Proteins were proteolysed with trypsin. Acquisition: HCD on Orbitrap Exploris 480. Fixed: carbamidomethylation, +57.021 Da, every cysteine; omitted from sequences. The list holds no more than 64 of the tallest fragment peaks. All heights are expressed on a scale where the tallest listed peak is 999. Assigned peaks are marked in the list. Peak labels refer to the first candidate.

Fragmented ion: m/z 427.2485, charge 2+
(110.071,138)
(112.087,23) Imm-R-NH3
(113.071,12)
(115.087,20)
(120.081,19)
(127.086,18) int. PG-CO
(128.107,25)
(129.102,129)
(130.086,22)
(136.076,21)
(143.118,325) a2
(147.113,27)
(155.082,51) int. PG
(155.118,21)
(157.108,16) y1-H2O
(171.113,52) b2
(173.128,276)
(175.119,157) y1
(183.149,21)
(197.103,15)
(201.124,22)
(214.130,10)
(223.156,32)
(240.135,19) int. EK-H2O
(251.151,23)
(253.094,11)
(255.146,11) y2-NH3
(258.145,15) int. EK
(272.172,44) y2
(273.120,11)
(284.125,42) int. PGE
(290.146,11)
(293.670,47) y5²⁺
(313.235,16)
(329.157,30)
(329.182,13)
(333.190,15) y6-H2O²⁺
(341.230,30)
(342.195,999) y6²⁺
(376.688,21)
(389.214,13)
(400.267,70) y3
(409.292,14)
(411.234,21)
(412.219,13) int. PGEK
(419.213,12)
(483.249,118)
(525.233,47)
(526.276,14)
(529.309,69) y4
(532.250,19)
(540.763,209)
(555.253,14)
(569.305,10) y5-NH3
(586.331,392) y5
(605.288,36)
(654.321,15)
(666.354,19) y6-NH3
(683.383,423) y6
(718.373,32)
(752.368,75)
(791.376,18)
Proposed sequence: GLPGEKPR
Confidence: near certain, 99%
Modifications: none
Error: +0.8 ppm
Explained intensity: 63%
Backbone bonds with an ion: 6 of 7
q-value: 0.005
Specificity: one end was not made by the enzyme